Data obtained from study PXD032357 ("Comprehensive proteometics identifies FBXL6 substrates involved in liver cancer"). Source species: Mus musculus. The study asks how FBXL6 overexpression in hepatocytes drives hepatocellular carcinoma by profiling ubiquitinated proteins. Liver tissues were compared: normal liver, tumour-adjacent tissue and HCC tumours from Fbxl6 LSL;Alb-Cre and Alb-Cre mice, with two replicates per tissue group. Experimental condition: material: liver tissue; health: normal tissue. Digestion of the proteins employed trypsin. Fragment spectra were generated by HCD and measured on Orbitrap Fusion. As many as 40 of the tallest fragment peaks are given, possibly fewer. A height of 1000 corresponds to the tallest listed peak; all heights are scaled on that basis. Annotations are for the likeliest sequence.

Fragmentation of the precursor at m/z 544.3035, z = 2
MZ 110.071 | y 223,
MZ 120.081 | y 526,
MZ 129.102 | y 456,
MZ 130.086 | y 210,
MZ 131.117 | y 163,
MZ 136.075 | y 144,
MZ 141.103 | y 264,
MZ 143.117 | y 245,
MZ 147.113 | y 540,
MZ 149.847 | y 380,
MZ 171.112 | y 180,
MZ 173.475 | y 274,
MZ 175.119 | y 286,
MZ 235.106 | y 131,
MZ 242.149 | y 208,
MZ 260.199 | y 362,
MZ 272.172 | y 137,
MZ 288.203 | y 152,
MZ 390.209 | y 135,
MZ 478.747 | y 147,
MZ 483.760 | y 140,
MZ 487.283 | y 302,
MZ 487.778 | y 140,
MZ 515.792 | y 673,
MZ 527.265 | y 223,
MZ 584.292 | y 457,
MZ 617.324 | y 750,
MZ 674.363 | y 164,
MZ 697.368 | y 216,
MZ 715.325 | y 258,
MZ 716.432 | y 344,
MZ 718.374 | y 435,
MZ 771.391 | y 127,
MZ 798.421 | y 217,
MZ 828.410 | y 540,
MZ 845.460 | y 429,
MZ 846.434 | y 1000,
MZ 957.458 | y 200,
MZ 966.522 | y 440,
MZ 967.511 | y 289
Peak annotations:
- y1-H2O, 129.10
- y1-NH3, 130.09
- y1, 147.11
- y2, 260.20
- b5, 715.33
- b6, 828.41
- y7, 845.46
Putative peptide: K(gg)EEDVIIK
Certainty: 99%
Close rivals: none close
PTMs: a diglycine remnant of ubiquitin on K1
Formula: C47H82N12O17
Explained intensity: 22%
Cleavages seen: 4 of 7
From protein: Solute carrier family 22 (organic cation transporter), member 26 (Slc22a26, Q91WJ2)
Residues: 541-548
Species: Mus musculus
Neutral mass: 1086.592 Da